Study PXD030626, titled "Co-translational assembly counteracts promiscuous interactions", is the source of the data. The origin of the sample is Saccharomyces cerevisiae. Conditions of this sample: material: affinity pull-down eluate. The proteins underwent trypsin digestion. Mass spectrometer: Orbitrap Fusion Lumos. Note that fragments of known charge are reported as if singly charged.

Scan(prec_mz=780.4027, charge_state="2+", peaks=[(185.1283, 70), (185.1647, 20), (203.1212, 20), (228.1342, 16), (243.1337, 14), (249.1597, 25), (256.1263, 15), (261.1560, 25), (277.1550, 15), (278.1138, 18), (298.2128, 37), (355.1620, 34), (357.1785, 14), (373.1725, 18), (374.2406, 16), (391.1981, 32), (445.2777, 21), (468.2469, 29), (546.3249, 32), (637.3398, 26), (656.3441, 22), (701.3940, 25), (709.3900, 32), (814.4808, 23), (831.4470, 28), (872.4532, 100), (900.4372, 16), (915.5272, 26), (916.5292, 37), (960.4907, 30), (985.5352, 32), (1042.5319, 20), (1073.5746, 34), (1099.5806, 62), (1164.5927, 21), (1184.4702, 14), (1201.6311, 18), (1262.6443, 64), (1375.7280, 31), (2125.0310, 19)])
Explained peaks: y7+ (831.4470); y8+ +E (960.4907); y9+ +L (1073.5746); y10+ +Q (1201.6311); b9+ (1042.5319); y11-H2O++ (656.3441); a2+ (203.1212)
Candidate: VMQQLEAELEELK
ID confidence: 90%
PTMs: none | Monoisotopic mass: 1558.7913 Da | Precursor mass error: -0.3 ppm | Intensity explained: 15% | From protein: Protein BNI1 (BNI1, P41832) | Protein positions: 773-785 | Residues the ladder does not order: V1-Q3, A7-L9, E10-K13